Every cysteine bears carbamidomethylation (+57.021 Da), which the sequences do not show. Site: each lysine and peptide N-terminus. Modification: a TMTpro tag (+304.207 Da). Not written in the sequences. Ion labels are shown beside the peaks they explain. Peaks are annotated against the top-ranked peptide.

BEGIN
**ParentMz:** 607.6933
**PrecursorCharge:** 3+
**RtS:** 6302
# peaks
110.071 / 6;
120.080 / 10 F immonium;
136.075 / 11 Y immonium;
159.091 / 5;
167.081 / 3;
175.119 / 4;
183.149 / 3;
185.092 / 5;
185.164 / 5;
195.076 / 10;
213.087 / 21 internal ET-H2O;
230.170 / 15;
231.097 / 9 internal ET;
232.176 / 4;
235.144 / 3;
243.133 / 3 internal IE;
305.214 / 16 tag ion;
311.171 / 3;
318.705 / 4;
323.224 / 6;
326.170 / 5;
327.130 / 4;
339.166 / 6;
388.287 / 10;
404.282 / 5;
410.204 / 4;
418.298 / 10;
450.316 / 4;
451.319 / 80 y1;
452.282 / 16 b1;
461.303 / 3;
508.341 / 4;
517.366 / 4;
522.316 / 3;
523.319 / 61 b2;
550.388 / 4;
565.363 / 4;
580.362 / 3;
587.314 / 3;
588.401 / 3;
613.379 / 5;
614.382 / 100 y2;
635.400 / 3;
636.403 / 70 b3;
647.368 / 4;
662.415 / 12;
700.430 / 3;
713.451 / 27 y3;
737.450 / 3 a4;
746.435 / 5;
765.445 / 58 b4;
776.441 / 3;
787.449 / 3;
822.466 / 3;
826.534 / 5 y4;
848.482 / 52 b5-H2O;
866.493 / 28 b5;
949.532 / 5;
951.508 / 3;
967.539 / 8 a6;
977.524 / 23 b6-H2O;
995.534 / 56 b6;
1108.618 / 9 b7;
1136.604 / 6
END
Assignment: FAIETELVYK [99%]
PTMs: only the fixed ones
Theoretical neutral mass: 1820.0581 Da
Intensity explained: 76%
Bond coverage: 9 of 9
Organism: Mus musculus

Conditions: This one is from Mus musculus. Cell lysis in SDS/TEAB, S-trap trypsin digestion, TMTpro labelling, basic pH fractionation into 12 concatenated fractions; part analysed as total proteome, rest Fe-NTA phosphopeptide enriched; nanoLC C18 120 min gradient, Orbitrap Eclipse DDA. Sample conditions: material: chondrocytes; extract: total protein (unenriched); fraction: 10. Digestion enzyme: trypsin.